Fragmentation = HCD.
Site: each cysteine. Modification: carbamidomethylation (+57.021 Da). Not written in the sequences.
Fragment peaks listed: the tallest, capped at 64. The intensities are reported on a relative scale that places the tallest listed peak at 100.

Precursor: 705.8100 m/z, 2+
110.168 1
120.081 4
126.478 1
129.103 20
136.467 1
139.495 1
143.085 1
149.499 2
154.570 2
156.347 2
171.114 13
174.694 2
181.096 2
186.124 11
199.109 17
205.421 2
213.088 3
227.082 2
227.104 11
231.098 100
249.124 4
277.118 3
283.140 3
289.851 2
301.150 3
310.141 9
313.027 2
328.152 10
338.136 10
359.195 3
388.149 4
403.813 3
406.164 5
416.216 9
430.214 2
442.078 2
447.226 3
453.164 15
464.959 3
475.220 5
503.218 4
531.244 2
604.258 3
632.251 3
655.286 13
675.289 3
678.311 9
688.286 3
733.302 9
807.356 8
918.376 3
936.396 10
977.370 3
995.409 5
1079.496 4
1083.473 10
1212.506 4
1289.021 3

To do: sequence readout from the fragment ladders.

Precursor: m/z 705.8100; charge: 2+; neutral mass: 1409.605 Da.

Start at 19.018 (water plus a proton) and follow the y series from the C-terminus:
y2 231.098: +212.080 = a gap (could be D + P, in either order)
y3 359.195: +128.097 = K
y4 416.216: +57.021 = G
y5 531.244: +115.028 = tentatively D
y6 678.311: +147.067 = F
y7 807.356: +129.045 = E
y8 936.396: +129.040 = E
y9 1083.473: +147.077 = F
y10 1212.506: +129.033 = E
Intact peptide (MH+) less the final y ion: 198.11 = a gap (could be P + T, in either order)

Stepping through the b ions from the N-terminus, beginning from a proton (1.007):
b2 199.109: +198.102 = a gap (could be P + T, in either order)
b3 328.152: +129.043 = E
b4 475.220: +147.068 = F
b5 604.258: +129.038 = E
b6 733.302: +129.044 = E
b8 995.409: +262.107 = a gap (could be D + F, in either order)

Reading, N- to C-terminus: <198.102>EFEEF<115.028>GK<212.080> (unresolved stretches are given as masses).

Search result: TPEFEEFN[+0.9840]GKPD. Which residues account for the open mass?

198.102 Da is TP, whose residues add up to 198.100.
115.028 Da is N[+0.9840], whose residues add up to 115.027.
212.080 Da is PD, whose residues add up to 212.080.
Whole peptide: calculated 1409.599 Da, measured 1409.605.

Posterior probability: 99%
Peak identities:
231.10  y2
359.20  y3
416.22  y4
531.24  y5
678.31  y6
807.36  y7
936.40  y8
1083.47  y9
1212.51  y10
655.29  y11^2
199.11  b2
328.15  b3
475.22  b4
604.26  b5
733.30  b6
995.41  b8
213.09  y2-H2O
918.38  y8-H2O
181.10  b2-H2O
310.14  b3-H2O
171.11  a2
447.23  a4
186.12  internal GK
227.10  internal PE
249.12  internal EF-CO
277.12  internal EF
301.15  internal N[+0.9840]GK
388.15  internal EFE-H2O
406.16  internal EFE
503.22  internal PEFE
120.08  imm. F